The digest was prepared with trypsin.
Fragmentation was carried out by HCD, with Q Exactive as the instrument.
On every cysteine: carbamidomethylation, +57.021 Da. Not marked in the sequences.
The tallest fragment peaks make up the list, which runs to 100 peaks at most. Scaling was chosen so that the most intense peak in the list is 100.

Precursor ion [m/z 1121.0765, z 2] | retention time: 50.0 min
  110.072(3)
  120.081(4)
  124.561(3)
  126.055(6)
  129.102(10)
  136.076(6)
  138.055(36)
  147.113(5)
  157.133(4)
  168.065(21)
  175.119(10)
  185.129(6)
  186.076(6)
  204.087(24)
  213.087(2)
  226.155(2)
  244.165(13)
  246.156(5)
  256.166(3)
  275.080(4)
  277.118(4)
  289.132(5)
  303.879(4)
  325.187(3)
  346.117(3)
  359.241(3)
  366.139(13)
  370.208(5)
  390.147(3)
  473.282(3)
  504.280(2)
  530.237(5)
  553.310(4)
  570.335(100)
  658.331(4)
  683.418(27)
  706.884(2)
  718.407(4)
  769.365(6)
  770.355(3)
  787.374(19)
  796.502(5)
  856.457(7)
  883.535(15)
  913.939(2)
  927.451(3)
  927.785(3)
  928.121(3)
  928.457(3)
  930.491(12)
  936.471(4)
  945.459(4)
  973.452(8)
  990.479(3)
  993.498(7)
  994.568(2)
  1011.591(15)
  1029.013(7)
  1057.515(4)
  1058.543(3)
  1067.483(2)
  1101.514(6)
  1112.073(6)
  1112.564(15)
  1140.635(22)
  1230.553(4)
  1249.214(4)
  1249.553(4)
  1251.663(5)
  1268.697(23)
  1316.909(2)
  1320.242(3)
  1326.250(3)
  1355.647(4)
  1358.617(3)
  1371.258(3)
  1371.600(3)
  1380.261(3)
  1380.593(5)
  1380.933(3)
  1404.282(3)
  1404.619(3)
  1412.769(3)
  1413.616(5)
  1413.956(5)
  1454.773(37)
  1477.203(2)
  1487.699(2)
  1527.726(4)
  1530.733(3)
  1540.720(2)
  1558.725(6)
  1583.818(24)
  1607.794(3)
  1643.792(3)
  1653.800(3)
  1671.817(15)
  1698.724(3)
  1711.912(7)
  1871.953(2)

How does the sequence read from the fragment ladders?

Precursor at m/z 1121.0765 and 2+, hence neutral mass 2240.138 Da.

Beginning at water plus a proton (19.018), read the y ions from the C-terminus:
y1 175.119: +156.101 = R
y2 246.156: +71.037 = A
y3 359.241: +113.085 = L/I
y4 473.282: +114.041 = N
y5 570.335: +97.053 = P
y6 683.418: +113.083 = L/I
y7 796.502: +113.084 = L/I
y8 883.535: +87.033 = S
y9 1011.591: +128.056 = Q
y10 1140.635: +129.044 = E
y11 1268.697: +128.062 = Q
y12 1454.773: +186.076 = W
y13 1583.818: +129.045 = E
y14 1711.912: +128.094 = K
y15 1871.953: +160.041 = C(+57.02)
MH+ - last y ion: 369.19 = a stretch of undetermined residues

b-ion series, N-terminus onward, starting at 1.007 (a proton):
b2 185.129: +184.122 = perhaps A + L/I (order unknown)
b3 256.166: +71.037 = A
b4 370.208: +114.042 = N
b5 530.237: +160.029 = C(+57.02)
b6 658.331: +128.094 = K
b7 787.374: +129.043 = E
b8 973.452: +186.078 = W
b9 1101.514: +128.062 = Q
b10 1230.553: +129.039 = E
b11 1358.617: +128.064 = Q
b13 1558.725: +200.108 = perhaps L/I + S, or T + V (order unknown)
b14 1671.817: +113.092 = L/I

Sequence with mass gaps: [184.122]ANCKEWQEQSLLPNLAR. Read L as L or I.

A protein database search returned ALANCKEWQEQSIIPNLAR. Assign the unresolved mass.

The gap of 184.122 is AL, calculated 184.121.
The whole peptide comes to 2240.137 Da, against 2240.138 measured.

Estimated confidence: 0.99
Peak annotations:
| m/z | ion |
|---|---|
| 157.133 | a_2 |
| 175.119 | y_1 |
| 185.129 | b_2 |
| 246.156 | y_2 |
| 256.166 | b_3 |
| 275.080 | int(NC) |
| 289.132 | int(CK) |
| 325.187 | int(IPN) |
| 346.117 | int(ANC) |
| 359.241 | y_3 |
| 370.208 | b_4 |
| 473.282 | y_4 |
| 530.237 | b_5 |
| 553.310 | y_5-NH3 |
| 570.335 | y_5 |
| 658.331 | b_6 |
| 683.418 | y_6 |
| 769.365 | b_7-H2O |
| 770.355 | b_7-NH3 |
| 787.374 | b_7 |
| 796.502 | y_7 |
| 856.457 | y_14 2+ |
| 883.535 | y_8 |
| 936.471 | y_15 2+ |
| 945.459 | a_8 |
| 973.452 | b_8 |
| 993.498 | y_16 2+ |
| 994.568 | y_9-NH3 |
| 1011.591 | y_9 |
| 1029.013 | y_17 2+ |
| 1101.514 | b_9 |
| 1112.073 | parent-H2O 2+ |
| 1112.564 | parent-NH3 2+ |
| 1140.635 | y_10 |
| 1230.553 | b_10 |
| 1251.663 | y_11-NH3 |
| 1268.697 | y_11 |
| 1358.617 | b_11 |
| 1454.773 | y_12 |
| 1530.733 | a_13 |
| 1540.720 | b_13-H2O |
| 1558.725 | b_13 |
| 1583.818 | y_13 |
| 1653.800 | b_14-H2O |
| 1671.817 | b_14 |
| 1711.912 | y_14 |
| 1871.953 | y_15 |